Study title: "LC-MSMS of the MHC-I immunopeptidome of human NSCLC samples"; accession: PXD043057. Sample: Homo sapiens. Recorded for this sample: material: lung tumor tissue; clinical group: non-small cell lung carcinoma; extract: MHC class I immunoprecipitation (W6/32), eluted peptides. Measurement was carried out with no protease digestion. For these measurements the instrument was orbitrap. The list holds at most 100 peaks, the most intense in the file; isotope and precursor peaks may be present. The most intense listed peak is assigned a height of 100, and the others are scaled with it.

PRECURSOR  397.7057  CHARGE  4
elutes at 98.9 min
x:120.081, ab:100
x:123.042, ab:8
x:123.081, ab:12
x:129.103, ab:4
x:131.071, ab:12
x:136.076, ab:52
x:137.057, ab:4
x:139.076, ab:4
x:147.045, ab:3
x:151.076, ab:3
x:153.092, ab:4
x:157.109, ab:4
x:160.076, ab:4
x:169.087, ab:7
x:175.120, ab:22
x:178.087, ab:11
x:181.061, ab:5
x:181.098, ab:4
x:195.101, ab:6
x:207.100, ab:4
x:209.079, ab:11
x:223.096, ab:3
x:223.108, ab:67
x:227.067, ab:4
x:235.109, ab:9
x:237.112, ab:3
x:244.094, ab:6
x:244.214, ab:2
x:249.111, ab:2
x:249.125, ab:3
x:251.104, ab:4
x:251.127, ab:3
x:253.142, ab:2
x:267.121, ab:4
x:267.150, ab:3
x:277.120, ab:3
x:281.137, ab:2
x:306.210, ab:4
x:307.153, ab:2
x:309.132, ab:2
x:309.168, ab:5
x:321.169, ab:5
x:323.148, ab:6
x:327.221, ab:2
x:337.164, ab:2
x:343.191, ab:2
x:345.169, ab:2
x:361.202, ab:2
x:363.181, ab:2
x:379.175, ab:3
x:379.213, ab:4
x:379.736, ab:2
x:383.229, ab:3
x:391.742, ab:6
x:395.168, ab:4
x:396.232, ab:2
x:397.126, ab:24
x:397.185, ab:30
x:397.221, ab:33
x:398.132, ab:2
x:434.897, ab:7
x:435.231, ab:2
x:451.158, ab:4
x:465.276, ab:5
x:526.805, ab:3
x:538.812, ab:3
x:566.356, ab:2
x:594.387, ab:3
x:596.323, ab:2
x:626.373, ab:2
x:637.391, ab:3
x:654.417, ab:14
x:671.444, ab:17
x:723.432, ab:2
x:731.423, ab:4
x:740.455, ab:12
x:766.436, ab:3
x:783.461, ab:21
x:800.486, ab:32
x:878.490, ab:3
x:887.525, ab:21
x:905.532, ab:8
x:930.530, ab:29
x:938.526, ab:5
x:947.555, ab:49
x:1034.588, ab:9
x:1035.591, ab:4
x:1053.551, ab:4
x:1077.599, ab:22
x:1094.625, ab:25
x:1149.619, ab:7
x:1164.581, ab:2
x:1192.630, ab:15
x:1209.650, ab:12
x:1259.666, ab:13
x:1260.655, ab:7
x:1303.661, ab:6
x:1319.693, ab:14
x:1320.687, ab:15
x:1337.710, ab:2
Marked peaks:
mz,ion
120.08,immonium F
136.08,immonium Y
157.11,y1-H2O
175.12,y1
223.11,a2
244.09,internal QD
249.13,internal FE-CO
251.10,b2
277.12,internal FE
391.74,y6-H2O++
465.28,y7-H2O++
538.81,y8-H2O++
596.32,y9-H2O++
654.42,y5-NH3
671.44,y5
783.46,y6-NH3
800.49,y6
930.53,y7-NH3
947.56,y7
1077.60,y8-NH3
1094.63,y8
1192.63,y9-NH3
1209.65,y9
1319.69,y10-H2O
1320.69,y10-NH3
1337.71,y10
Candidate: SYQDFFEAIRRR - 0.99
Explained intensity: 56%; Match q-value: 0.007; Taxon: Homo sapiens; Measured neutral mass: 1586.794 Da; Order taken from the database: S1-Y2, A8-R11